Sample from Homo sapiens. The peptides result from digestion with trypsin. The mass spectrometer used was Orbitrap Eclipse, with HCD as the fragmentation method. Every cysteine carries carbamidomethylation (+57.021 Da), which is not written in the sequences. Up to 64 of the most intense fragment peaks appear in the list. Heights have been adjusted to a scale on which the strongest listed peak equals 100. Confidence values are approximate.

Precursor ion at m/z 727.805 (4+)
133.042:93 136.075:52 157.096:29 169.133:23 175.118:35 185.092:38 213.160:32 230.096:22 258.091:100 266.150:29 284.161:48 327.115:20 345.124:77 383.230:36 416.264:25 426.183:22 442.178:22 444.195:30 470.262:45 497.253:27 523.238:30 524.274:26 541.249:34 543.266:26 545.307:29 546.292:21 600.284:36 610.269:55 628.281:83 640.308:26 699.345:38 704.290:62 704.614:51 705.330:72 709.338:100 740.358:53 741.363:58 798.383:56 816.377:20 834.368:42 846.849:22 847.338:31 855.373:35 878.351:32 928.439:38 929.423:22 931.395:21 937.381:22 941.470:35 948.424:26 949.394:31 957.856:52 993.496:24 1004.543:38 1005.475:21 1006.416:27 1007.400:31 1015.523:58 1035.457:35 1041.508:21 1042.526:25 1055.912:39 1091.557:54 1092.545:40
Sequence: SPCPSVVAPVCGSDASTYSNECELQR plus a calcium ion in place of two protons (+37.947 Da), site not determined [very likely, 90%]
Organism: Homo sapiens | Neutral mass: 2907.191 Da
Peak identities:
133.042 93 Imm-C(cam)
136.075 52 Imm-Y
157.096 29 a2
169.133 23 n/a
175.118 35 y1
185.092 38 b2
213.160 32 n/a
230.096 22 n/a
258.091 100 n/a
266.150 29 int(PSV-H2O)
284.161 48 int(PSV)
327.115 20 b3-H2O
345.124 77 b3
383.230 36 int(PSVV)
416.264 25 y3
426.183 22 n/a
442.178 22 b4
444.195 30 int(CPSV)
470.262 45 n/a
497.253 27 n/a
523.238 30 n/a
524.274 26 n/a
541.249 34 int(PCPSV)
543.266 26 n/a
545.307 29 y4
546.292 21 n/a
600.284 36 a6
610.269 55 b6-H2O
628.281 83 b6
640.308 26 n/a
699.345 38 n/a
704.290 62 n/a
704.614 51 n/a
705.330 72 y5
709.338 100 b7-H2O
740.358 53 n/a
741.363 58 n/a
798.383 56 b8
816.377 20 y6-H2O
834.368 42 n/a
846.849 22 n/a
847.338 31 n/a
855.373 35 n/a
878.351 32 n/a
928.439 38 n/a
929.423 22 n/a
931.395 21 y7-NH3
937.381 22 n/a
941.470 35 n/a
948.424 26 y7
949.394 31 n/a
957.856 52 y16(2+)
993.496 24 n/a
1004.543 38 n/a
1005.475 21 n/a
1006.416 27 n/a
1007.400 31 y17(2+)
1015.523 58 n/a
1035.457 35 y8
1041.508 21 n/a
1042.526 25 n/a
1055.912 39 y18(2+)
1091.557 54 n/a
1092.545 40 n/a